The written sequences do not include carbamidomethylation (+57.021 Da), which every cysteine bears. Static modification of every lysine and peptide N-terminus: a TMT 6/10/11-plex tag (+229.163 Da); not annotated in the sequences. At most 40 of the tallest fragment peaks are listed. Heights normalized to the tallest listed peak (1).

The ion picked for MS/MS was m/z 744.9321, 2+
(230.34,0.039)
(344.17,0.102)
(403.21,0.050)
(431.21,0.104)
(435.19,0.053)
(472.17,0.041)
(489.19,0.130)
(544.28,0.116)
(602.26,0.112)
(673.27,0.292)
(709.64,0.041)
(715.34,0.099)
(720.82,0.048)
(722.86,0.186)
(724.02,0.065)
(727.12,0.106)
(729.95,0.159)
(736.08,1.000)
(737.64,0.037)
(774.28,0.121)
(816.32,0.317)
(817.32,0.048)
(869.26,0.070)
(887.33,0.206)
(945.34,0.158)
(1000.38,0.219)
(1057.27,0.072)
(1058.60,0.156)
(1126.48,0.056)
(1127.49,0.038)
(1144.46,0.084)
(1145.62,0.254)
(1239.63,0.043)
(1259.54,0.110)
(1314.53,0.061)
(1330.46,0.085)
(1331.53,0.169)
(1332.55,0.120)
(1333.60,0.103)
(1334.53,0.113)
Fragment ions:
| m/z | ion |
|---|---|
| 489.19 | y(5) |
| 602.26 | y(6) |
| 715.34 | y(7) |
| 816.32 | y(8) |
| 945.34 | y(9) |
| 1058.60 | y(10) |
| 1145.62 | y(11) |
| 344.17 | b(1) |
| 431.21 | b(2) |
| 544.28 | b(3) |
| 673.27 | b(4) |
| 774.28 | b(5) |
| 887.33 | b(6) |
| 1000.38 | b(7) |
| 1057.27 | b(8) |
| 1144.46 | b(9) |
| 1314.53 | b(11) |
| 472.17 | y(5)-NH3 |
| 869.26 | b(6)-H2O |
| 1126.48 | b(9)-H2O |
| 1239.63 | b(10)-H2O |
| 403.21 | a(2) |
| 736.08 | parent-H2O++ |
| 817.32 | y(8) 13C |
Potential peptides:
1. NSLETLLGSIGR	99%
Molecular formula: C61[13C]4H114N17[15N]O21
Mass error: -0.9 ppm
Share of listed intensity explained: 73%
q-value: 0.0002
Protein: COMM domain-containing protein 3 (Commd3, Q63829)
Residues: 109-120
Residues the ladder does not order: I10-G11

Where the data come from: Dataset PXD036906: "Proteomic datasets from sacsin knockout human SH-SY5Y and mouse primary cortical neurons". Sample: Mus musculus. Protein cleavage by trypsin. Fragmentation method: CID. Fragment tolerance: 0.5 m/z.